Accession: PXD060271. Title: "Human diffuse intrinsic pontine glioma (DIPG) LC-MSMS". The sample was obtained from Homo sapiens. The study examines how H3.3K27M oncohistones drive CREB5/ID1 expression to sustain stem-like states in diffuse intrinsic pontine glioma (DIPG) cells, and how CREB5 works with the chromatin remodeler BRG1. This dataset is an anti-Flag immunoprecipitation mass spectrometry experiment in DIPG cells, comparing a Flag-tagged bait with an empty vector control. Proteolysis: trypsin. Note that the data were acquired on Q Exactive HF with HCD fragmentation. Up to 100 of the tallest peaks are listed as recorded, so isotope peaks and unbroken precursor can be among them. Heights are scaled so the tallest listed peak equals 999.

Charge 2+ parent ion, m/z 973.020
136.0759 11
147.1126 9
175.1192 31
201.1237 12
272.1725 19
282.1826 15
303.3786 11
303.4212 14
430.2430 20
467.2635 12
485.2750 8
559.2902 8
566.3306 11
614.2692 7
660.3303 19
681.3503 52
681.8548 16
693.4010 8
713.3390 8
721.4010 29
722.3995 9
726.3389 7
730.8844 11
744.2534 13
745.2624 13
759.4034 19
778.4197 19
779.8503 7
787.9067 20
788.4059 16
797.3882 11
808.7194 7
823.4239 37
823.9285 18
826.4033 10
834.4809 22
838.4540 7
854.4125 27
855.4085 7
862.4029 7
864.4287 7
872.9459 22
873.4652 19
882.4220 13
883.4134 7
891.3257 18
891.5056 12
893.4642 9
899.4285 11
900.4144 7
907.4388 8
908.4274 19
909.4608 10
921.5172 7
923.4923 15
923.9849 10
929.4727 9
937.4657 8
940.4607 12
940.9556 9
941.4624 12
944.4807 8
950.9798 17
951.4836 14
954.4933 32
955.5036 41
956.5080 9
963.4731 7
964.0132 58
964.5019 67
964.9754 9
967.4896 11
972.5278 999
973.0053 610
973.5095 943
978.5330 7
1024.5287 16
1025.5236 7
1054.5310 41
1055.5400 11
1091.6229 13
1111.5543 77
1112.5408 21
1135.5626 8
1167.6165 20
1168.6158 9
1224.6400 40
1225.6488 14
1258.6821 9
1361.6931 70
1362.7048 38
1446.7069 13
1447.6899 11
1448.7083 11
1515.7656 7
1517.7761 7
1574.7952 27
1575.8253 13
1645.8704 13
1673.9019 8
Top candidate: VTVAGGVHISGLH(cam)TESAPR
Assignment confidence: more likely than not, 75%
Neutral mass: 1944.025 Da
Annotation:
  175.1192 y(1)+
  201.1237 b(2)+
  272.1725 y(2)+
  282.1826 b(3)-H2O+
  430.2430 y(4)+
  467.2635 b(6)-H2O+
  485.2750 b(6)+
  559.2902 y(5)+
  566.3306 b(7)-H2O+
  660.3303 y(6)+
  681.3503 y(12)++
  681.8548 y(12)++ isotope
  693.4010 a(8)+
  721.4010 b(8)+
  722.3995 b(8)+ isotope
  730.8844 y(13)++
  759.4034 y(14)++
  787.9067 y(15)++
  788.4059 y(15)++ isotope
  823.4239 y(16)++
  823.9285 y(16)++ isotope
  834.4809 b(9)+
  854.4125 y(7)+
  855.4085 y(7)+ isotope
  864.4287 y(17)-NH3++
  872.9459 y(17)++
  921.5172 b(10)+
  923.4923 y(18)++
  964.0132 precursor-H2O++
  964.5019 precursor-NH3++
  967.4896 y(8)+
  978.5330 b(11)+
  1024.5287 y(9)+
  1025.5236 y(9)+ isotope
  1091.6229 b(12)+
  1111.5543 y(10)+
  1224.6400 y(11)+
  1225.6488 y(11)+ isotope
  1361.6931 y(12)+
  1362.7048 y(12)+ isotope
  1515.7656 b(15)+
  1517.7761 y(14)+
  1574.7952 y(15)+
  1645.8704 y(16)+